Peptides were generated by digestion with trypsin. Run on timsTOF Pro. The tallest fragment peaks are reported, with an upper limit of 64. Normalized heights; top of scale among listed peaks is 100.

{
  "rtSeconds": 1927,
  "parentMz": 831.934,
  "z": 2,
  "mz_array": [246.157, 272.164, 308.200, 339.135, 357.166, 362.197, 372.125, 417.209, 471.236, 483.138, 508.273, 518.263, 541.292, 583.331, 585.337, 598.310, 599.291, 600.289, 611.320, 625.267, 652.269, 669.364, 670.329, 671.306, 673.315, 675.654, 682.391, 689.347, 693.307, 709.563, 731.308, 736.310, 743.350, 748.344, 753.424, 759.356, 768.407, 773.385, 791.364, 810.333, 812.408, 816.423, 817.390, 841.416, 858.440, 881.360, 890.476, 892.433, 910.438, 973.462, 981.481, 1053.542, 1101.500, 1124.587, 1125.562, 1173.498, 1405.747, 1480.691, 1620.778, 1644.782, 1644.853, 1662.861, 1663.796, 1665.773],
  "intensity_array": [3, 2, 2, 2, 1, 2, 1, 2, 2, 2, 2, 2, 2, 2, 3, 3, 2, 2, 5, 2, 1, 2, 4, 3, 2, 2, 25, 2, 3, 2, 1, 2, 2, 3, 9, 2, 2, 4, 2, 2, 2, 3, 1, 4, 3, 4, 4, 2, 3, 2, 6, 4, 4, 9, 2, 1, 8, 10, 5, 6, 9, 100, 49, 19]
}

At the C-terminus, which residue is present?
R (arginine).

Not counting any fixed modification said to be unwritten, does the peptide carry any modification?
None.

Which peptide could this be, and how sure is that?
EGAPLAAYHAPPLEAR - firm

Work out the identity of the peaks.
y2 at 246.157 | int(PPLEA) at 508.273 | y9-H2O 2+ at 518.263 | y5 at 585.337 | y11 2+ at 598.310 | y6 at 682.391 | y7 at 753.424 | b8 at 773.385 | y8 at 890.476 | b9-H2O at 892.433 | b9 at 910.438 | b10 at 981.481 | y9 at 1053.542 | y10 at 1124.587 | y13 at 1405.747 | p at 1662.861